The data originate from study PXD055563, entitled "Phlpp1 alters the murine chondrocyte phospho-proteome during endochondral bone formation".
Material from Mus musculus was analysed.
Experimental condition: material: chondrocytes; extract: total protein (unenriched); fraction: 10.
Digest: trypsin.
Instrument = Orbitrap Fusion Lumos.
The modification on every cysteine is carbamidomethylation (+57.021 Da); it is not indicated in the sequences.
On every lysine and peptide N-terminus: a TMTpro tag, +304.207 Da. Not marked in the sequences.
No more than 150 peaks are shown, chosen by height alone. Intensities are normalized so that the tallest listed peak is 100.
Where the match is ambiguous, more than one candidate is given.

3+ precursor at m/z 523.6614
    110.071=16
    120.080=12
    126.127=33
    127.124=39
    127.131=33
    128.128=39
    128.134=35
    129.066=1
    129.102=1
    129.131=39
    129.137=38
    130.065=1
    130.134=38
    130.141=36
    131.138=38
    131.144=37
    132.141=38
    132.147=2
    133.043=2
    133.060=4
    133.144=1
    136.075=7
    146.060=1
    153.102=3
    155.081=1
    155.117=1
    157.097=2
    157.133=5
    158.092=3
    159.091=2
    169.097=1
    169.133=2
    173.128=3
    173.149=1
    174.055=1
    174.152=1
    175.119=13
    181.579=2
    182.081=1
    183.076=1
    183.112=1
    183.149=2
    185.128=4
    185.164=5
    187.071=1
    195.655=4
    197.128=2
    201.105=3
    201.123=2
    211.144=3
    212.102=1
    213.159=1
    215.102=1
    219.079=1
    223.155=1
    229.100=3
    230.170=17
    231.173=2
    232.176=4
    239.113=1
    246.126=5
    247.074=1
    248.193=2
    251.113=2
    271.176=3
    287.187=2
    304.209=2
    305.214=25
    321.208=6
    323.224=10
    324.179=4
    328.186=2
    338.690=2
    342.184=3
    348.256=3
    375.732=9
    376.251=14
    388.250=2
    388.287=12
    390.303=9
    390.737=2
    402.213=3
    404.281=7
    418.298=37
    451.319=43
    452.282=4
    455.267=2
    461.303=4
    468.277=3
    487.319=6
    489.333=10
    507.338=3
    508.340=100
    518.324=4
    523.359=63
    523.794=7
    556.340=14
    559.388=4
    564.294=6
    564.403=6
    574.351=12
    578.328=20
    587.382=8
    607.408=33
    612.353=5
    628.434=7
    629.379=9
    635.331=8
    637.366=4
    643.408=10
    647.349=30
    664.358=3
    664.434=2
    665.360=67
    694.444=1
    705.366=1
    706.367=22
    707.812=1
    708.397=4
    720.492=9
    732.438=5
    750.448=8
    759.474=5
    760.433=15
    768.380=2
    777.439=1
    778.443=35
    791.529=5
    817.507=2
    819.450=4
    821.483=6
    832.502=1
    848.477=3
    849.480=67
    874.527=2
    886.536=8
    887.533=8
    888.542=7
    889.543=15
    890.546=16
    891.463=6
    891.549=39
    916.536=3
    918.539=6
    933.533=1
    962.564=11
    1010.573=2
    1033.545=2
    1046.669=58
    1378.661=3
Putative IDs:
1) ICSIALVGK | 0.99
Calculated monoisotopic mass: 1567.9617 Da
Error: +0.4 ppm
Share of listed intensity explained: 61%
Bonds covered: 8 of 8
From protein: CTP synthase 2 (Ctps2, P70303)
Residues: 298-306
Order not fixed by the main ion series: none
Fragment matches: reporter ion = 126.127, reporter ion = 127.124, reporter ion = 127.131, reporter ion = 128.128, reporter ion = 128.134, internal VG-CO = 129.102, reporter ion = 129.131, reporter ion = 129.137, reporter ion = 130.134, reporter ion = 130.141, reporter ion = 131.138, reporter ion = 131.144, reporter ion = 132.141, reporter ion = 132.147, C(cam) immonium = 133.043, reporter ion = 133.144, internal VG = 157.097, internal IA-CO = 157.133, internal SI-CO = 173.128, internal SI-H2O = 183.112, internal IA = 185.128, internal LV-CO = 185.164, internal SI = 201.123, internal LV = 213.159, y3²⁺ = 304.209, whole tag = 305.214, a1 = 390.303, b1 = 418.298, y1 = 451.319, y7-H2O²⁺ = 487.319, y2 = 508.340, b2 = 578.328, y3 = 607.408, a3 = 637.366, b3-H2O = 647.349, b3 = 665.360, y4 = 720.492, a4 = 750.448, b4-H2O = 760.433, b4 = 778.443, y5 = 791.529, a5 = 821.483, b5 = 849.480, b6 = 962.564